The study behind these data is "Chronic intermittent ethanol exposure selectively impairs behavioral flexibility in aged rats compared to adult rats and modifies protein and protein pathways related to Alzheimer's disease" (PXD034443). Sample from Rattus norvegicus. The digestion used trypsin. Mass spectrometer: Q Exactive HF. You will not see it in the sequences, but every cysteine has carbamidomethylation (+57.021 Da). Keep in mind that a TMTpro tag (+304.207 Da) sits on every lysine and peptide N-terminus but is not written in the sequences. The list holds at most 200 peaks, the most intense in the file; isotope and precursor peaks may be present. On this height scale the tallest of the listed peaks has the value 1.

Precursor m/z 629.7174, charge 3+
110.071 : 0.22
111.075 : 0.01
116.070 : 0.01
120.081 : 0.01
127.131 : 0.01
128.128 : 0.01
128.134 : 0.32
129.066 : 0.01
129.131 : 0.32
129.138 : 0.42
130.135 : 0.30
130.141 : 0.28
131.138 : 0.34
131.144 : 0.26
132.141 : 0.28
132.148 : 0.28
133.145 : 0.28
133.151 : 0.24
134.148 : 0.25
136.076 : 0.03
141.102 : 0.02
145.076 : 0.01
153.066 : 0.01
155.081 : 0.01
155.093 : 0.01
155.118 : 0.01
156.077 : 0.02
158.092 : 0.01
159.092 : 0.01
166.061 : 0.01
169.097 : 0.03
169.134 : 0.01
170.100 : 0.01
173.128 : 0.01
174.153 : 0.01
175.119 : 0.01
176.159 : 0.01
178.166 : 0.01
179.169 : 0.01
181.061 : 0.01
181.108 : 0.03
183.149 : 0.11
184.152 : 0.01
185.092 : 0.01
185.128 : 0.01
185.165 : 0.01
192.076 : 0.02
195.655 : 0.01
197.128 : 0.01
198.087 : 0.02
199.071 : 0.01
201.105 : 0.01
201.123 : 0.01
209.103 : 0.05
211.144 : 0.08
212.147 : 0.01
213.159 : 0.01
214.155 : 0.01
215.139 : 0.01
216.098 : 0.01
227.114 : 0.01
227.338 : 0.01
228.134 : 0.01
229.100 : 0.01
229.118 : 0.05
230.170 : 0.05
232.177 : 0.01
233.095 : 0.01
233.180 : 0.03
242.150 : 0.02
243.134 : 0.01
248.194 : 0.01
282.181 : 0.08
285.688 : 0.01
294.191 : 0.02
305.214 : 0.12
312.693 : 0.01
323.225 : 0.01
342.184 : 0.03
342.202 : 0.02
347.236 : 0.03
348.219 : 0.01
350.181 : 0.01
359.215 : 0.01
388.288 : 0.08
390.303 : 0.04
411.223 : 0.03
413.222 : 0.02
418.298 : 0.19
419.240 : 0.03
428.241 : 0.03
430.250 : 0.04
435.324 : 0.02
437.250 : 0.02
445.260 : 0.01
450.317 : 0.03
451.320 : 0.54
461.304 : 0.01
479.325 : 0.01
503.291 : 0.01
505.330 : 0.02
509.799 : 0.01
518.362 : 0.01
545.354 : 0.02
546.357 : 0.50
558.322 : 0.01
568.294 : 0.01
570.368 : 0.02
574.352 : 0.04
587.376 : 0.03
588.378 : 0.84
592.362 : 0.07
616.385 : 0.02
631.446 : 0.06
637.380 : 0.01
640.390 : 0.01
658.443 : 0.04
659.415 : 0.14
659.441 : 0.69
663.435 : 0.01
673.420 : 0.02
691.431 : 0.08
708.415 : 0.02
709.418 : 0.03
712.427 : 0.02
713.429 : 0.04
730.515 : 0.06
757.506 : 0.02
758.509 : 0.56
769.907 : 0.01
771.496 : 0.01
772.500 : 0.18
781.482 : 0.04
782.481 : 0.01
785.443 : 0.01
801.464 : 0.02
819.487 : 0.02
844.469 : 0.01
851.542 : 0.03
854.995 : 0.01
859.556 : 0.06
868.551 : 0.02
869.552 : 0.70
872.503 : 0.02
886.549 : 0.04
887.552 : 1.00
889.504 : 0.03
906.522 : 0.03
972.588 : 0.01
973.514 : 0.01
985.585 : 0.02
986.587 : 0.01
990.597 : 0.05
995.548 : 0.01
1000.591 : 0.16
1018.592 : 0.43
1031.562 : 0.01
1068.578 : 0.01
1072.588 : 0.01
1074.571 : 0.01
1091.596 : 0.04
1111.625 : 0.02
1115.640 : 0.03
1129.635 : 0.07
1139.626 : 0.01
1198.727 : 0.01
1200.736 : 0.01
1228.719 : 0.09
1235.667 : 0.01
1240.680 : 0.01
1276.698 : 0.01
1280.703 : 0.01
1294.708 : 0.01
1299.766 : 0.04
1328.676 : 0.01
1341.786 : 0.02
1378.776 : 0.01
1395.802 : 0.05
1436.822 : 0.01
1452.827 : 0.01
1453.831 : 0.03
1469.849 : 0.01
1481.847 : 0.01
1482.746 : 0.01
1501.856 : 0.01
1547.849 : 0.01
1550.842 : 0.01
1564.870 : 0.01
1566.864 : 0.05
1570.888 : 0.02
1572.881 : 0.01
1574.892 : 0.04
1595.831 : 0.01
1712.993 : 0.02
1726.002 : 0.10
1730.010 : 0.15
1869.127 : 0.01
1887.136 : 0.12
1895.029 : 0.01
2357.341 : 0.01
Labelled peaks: [(110.071, "immonium H"), (111.075, "immonium H iso1"), (127.131, "tag reporter"), (128.128, "tag reporter"), (128.134, "tag reporter"), (129.131, "tag reporter"), (129.138, "tag reporter"), (130.135, "tag reporter"), (130.141, "tag reporter"), (131.138, "tag reporter"), (131.144, "tag reporter"), (132.141, "tag reporter"), (132.148, "tag reporter"), (133.145, "tag reporter"), (133.151, "tag reporter"), (134.148, "tag reporter"), (181.108, "AH-CO internal"), (183.149, "PL-CO internal"), (184.152, "PL-CO internal iso1"), (185.128, "LA internal"), (185.165, "LV-CO internal"), (201.105, "MP-CO internal"), (201.123, "VE-CO internal"), (209.103, "AH internal"), (211.144, "PL internal"), (212.147, "PL internal iso1"), (213.159, "LV internal"), (214.155, "QL-CO internal"), (229.100, "MP internal"), (229.118, "VE internal"), (242.150, "QL internal"), (282.181, "PLA internal"), (305.214, "whole tag"), (342.184, "MPL internal"), (342.202, "LVE internal"), (390.303, "a1"), (413.222, "MPLA internal"), (418.298, "b1"), (419.240, "PLAH internal"), (451.320, "y1"), (518.362, "a2"), (546.357, "b2"), (570.368, "y2-H2O"), (588.378, "y2"), (631.446, "a3"), (659.415, "y3"), (659.441, "b3"), (730.515, "a4"), (758.509, "b4"), (772.500, "y4"), (859.556, "a5"), (869.552, "y5"), (887.552, "b5"), (990.597, "a6"), (1000.591, "y6"), (1018.592, "b6"), (1111.625, "y7-H2O"), (1115.640, "b7"), (1129.635, "y7"), (1200.736, "a8"), (1228.719, "b8"), (1299.766, "b9"), (1341.786, "y9"), (1436.822, "b10"), (1452.827, "y10-NH3"), (1469.849, "y10"), (1887.136, "precursor")]
What it could be:
1. LQLVEMPLAHK (confidence 0.99)
Elemental formula: C74[13C]14H149N17[15N]4O21S | Matched intensity: 83% | Protein match: Serpin H1 (Serpinh1, P29457) | Protein positions: 252-262 | Stretches of unproven order: none